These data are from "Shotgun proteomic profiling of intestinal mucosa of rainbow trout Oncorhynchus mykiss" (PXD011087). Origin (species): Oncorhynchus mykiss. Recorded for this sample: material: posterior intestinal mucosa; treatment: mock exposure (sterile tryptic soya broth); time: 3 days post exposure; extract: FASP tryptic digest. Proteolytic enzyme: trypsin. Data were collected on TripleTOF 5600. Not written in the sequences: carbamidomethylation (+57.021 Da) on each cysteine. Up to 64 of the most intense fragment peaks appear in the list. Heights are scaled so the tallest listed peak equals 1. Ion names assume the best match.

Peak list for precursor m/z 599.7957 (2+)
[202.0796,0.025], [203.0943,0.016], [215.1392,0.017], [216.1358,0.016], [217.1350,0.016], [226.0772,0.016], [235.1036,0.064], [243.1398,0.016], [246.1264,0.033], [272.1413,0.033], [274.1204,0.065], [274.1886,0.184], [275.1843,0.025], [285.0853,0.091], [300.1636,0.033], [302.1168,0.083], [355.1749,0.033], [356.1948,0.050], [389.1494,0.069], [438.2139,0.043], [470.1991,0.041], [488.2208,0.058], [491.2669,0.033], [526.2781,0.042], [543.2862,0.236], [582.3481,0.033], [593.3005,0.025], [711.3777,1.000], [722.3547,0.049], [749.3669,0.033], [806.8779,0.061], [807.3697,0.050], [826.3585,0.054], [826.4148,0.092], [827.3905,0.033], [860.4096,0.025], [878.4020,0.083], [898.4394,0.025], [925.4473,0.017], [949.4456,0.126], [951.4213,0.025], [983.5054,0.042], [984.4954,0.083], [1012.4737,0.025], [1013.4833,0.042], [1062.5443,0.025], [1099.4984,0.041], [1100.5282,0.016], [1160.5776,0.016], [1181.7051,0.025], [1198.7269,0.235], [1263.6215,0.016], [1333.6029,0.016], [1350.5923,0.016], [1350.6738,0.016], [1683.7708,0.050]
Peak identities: 246.1264 SW-CO internal, 274.1204 SW internal, 274.1886 y2, 302.1168 WD internal, 355.1749 b3-H2O, 356.1948 y7++, 389.1494 SWD internal, 470.1991 b4-H2O, 488.2208 b4, 543.2862 y5, 711.3777 y7, 826.4148 y8, 1012.4737 y9, 1099.4984 y10
Peptide: VSWDPAPGDVR (very high, 99%)
Matched intensity: 54%
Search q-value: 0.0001
Measured neutral mass: 1197.577 Da
Stretches of unproven order: P5-A6, P7-D9, V10-R11